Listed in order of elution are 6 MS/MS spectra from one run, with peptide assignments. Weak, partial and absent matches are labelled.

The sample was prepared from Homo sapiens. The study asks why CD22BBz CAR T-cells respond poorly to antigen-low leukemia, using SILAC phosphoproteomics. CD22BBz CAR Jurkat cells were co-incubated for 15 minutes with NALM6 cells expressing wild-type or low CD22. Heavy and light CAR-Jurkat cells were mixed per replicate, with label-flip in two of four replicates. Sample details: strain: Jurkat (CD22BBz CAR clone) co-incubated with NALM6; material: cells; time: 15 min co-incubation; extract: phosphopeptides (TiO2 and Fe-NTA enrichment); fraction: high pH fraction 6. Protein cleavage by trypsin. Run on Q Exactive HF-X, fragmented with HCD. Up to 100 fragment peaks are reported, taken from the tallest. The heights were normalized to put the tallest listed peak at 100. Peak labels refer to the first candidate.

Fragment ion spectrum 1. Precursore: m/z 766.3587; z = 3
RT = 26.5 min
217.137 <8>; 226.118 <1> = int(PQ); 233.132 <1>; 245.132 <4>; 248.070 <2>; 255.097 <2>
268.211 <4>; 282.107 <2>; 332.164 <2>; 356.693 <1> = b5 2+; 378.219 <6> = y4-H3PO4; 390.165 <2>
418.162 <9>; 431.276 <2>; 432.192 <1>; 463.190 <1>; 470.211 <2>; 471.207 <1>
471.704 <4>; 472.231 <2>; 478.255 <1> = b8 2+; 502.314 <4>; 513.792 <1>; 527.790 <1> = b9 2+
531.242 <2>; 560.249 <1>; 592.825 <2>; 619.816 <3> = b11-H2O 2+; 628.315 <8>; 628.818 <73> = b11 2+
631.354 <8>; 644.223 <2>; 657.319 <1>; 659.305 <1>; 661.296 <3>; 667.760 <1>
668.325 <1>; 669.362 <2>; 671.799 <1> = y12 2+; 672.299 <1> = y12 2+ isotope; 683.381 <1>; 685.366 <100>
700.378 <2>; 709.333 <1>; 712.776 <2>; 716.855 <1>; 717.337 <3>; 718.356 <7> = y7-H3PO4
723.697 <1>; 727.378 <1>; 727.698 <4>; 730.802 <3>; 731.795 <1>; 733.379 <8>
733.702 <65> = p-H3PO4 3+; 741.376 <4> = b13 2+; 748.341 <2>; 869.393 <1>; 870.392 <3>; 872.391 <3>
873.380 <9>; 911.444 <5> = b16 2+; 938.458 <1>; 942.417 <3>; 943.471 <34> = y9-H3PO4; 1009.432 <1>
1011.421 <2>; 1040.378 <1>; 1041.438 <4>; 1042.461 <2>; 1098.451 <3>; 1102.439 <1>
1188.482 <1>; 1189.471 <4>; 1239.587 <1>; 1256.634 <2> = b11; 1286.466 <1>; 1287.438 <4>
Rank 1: R[+6.0201]R[+6.0201]EEEVSGVSDPQPQDAGS[+79.9663]R[+6.0201]
ID confidence: 0.75
Alternatives: none
Observed mass: 2296.054 Da

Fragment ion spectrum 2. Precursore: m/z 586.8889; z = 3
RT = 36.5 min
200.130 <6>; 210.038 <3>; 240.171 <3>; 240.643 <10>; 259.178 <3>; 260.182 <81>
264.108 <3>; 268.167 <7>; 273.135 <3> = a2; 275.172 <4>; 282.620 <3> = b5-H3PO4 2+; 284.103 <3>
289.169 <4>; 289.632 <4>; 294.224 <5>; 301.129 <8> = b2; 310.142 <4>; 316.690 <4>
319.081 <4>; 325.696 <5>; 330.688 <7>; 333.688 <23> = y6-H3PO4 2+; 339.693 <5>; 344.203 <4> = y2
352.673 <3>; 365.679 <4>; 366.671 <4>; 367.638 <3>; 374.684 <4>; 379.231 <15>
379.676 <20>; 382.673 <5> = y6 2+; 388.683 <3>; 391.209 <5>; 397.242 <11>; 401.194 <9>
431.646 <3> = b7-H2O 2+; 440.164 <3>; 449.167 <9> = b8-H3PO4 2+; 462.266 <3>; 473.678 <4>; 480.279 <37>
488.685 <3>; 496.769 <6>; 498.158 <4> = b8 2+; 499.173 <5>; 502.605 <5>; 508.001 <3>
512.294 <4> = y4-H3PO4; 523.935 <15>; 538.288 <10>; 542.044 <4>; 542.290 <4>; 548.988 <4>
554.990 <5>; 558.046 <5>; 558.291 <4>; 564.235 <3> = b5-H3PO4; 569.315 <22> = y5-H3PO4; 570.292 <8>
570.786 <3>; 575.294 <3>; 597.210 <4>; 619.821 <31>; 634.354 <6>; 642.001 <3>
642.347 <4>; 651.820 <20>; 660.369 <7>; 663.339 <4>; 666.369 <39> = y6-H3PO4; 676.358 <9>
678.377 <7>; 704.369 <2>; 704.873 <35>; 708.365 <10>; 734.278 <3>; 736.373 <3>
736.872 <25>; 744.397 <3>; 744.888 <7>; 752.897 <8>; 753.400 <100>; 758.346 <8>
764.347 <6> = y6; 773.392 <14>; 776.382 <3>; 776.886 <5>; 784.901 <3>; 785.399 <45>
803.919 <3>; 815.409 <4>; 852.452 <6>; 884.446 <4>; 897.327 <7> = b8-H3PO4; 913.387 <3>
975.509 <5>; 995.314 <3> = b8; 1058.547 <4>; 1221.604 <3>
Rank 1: YHGHS[+79.9663]MSDPGVS[+79.9663]YR[+6.0201]
ID confidence: 0.70
Alternatives: YHGHSMS[+79.9663]DPGVS[+79.9663]YR[+6.0201], probability 0.10
The doubt is over which residue is modified.
Observed mass: 1757.645 Da

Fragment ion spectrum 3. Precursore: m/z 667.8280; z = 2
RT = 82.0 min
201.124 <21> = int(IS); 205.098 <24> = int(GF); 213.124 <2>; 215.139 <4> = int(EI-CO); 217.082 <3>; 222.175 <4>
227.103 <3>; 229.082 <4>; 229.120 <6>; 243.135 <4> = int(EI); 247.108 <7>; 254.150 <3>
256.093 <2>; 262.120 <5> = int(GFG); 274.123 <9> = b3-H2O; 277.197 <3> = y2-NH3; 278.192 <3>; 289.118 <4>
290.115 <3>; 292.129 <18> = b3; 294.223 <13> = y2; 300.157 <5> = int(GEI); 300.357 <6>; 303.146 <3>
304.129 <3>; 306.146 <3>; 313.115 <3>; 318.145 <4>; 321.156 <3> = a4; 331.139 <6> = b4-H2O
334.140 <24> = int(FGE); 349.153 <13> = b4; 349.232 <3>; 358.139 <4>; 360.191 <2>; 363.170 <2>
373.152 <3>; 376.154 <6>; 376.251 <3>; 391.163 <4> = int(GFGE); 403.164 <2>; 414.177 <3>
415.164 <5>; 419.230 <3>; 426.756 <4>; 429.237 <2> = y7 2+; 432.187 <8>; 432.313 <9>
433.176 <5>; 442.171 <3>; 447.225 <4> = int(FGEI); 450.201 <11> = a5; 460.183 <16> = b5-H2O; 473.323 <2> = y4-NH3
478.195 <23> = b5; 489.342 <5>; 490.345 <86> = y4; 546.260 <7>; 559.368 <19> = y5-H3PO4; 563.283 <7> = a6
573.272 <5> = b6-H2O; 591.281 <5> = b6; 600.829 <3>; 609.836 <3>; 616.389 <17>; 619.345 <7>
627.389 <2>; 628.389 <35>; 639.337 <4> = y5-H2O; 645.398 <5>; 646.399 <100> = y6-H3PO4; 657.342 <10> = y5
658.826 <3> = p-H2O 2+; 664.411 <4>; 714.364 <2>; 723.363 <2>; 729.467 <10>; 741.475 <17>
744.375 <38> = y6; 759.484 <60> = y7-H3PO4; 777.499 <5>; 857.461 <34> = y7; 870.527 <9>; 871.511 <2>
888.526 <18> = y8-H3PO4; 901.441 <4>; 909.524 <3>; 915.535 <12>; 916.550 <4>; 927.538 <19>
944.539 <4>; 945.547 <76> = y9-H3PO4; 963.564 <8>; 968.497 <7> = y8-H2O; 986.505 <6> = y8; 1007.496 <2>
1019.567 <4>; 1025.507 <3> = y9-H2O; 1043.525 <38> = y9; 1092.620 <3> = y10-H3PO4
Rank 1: SGFGEISS[+79.9663]PVIR[+6.0201]
ID confidence: 0.99
Alternatives: none
Protein match: Nuclear pore complex protein Nup107 (NUP107, P57740)
Protein positions: 4-15
Observed mass: 1333.641 Da

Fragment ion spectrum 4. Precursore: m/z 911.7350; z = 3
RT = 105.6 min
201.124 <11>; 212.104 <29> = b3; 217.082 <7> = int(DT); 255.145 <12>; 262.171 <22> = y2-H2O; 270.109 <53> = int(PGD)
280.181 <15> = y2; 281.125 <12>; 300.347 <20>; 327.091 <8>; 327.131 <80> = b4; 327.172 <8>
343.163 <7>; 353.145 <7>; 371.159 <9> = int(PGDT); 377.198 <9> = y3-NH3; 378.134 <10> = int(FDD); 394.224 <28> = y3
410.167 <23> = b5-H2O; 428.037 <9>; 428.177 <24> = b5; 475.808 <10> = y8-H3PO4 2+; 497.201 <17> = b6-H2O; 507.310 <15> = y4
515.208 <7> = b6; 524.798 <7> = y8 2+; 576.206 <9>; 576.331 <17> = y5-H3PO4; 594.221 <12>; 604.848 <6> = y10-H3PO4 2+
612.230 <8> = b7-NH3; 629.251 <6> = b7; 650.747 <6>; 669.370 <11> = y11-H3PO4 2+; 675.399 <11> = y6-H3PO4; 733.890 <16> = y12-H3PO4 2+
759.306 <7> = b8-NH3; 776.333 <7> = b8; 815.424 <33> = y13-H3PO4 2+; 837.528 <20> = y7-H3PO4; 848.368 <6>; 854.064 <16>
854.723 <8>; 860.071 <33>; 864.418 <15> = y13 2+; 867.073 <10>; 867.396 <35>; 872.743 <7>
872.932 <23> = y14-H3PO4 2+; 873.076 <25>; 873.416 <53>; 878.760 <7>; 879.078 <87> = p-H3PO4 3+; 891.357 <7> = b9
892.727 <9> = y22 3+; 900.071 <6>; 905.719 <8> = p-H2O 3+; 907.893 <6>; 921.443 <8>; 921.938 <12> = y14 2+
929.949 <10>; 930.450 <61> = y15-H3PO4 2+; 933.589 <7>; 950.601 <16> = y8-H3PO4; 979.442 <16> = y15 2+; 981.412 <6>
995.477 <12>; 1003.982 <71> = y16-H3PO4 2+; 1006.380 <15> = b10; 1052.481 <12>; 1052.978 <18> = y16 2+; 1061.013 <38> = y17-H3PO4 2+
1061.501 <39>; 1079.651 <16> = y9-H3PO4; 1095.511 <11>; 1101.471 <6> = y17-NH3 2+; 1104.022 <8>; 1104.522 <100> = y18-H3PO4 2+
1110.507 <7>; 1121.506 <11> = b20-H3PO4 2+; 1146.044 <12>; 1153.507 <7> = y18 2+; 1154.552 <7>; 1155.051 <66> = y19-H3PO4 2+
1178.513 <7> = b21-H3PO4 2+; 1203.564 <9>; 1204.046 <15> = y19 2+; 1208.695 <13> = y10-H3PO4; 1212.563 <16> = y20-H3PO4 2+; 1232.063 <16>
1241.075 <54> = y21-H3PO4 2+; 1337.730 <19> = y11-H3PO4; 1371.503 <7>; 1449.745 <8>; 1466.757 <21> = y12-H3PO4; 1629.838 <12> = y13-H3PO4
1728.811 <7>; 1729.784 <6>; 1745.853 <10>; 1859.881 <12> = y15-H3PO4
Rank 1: GPGDTSNFDDYEEEEIR[+6.0201]VS[+79.9663]INEK[+4.0251]
ID confidence: 0.99
Alternatives: none
Protein match: cAMP-dependent protein kinase catalytic subunit alpha (PRKACA, P17612)
Protein positions: 321-343
Observed mass: 2732.183 Da

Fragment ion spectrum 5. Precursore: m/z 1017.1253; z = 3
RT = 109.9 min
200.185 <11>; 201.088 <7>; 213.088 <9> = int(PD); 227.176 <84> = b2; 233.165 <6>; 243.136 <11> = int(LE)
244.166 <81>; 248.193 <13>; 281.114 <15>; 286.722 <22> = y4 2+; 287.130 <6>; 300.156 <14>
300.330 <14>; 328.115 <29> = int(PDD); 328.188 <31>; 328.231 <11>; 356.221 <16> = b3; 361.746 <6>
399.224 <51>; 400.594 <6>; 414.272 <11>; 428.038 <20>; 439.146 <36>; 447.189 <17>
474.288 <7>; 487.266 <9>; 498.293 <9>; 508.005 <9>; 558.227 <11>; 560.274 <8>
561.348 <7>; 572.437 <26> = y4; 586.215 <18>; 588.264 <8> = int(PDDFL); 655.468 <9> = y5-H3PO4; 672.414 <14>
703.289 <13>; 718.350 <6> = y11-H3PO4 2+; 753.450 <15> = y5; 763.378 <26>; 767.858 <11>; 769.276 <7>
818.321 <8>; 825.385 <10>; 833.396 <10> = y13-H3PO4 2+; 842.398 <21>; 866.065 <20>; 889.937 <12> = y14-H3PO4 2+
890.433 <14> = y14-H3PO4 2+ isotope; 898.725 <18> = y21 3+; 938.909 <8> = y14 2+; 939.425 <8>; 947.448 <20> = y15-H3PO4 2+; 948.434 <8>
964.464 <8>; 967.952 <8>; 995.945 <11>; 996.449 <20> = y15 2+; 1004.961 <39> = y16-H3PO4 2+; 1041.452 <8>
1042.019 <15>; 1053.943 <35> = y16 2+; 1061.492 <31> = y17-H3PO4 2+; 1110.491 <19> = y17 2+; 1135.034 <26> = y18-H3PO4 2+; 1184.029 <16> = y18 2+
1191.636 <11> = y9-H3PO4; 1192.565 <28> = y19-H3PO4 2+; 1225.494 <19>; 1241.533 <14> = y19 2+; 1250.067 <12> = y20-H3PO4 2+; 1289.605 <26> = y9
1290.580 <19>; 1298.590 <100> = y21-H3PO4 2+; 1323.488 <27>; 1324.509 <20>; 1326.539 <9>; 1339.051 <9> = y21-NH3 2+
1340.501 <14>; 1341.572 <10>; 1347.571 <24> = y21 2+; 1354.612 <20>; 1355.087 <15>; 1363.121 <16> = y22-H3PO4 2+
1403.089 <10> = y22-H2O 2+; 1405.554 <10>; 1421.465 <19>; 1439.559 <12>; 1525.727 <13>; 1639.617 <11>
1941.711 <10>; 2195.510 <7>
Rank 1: ILEPDDFLDDLDDEDYEEDT[+79.9663]PK[+4.0251]R[+6.0201]R[+6.0201]
ID confidence: 0.99
Alternatives: none
Protein match: Zinc finger protein ubi-d4 (DPF2, Q92785)
Protein positions: 157-180
Observed mass: 3048.354 Da

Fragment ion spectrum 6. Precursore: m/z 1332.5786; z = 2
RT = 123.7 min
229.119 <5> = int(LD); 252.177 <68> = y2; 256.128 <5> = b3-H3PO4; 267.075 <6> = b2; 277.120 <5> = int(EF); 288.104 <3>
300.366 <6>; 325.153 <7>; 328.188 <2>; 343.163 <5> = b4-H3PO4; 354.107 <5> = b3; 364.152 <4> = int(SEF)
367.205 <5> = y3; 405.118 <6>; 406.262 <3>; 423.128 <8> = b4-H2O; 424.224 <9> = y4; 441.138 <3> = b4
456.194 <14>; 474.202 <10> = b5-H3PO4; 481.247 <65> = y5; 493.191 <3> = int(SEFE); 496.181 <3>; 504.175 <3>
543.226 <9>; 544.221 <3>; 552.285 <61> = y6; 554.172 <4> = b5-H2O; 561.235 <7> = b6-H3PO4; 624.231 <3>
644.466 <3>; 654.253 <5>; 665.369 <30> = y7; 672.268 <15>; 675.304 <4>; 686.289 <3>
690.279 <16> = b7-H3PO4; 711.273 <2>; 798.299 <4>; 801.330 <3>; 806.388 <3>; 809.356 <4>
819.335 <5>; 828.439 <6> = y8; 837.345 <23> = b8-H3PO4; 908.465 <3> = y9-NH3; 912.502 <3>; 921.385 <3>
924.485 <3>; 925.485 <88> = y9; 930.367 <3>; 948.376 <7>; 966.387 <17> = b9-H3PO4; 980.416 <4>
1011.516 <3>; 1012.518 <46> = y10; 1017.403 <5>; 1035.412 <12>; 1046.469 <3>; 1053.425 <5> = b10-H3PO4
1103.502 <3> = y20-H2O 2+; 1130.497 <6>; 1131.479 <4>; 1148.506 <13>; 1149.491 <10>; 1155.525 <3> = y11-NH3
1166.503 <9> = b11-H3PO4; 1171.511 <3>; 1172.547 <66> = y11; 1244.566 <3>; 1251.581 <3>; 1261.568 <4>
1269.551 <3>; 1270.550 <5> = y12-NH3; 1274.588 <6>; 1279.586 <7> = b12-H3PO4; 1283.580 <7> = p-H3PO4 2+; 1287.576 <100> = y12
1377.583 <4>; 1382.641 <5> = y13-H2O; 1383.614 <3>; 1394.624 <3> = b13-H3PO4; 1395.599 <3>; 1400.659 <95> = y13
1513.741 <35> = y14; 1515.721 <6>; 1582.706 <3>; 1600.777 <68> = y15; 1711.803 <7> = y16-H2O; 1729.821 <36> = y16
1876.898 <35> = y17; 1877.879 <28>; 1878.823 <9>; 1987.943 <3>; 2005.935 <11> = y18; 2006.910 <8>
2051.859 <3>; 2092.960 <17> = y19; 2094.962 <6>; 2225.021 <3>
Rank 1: S[+79.9663]VSSMSEFESLLDC[+57.0215]SPYLAGGDAR[+6.0201]
ID confidence: 0.75
Alternatives: SVS[+79.9663]SMSEFESLLDC[+57.0215]SPYLAGGDAR[+6.0201], probability 0.10
The doubt is over which residue is modified.
Protein match: Microtubule cross-linking factor 2 (MTCL2, O94964)
Protein positions: 1164-1187
Observed mass: 2663.143 Da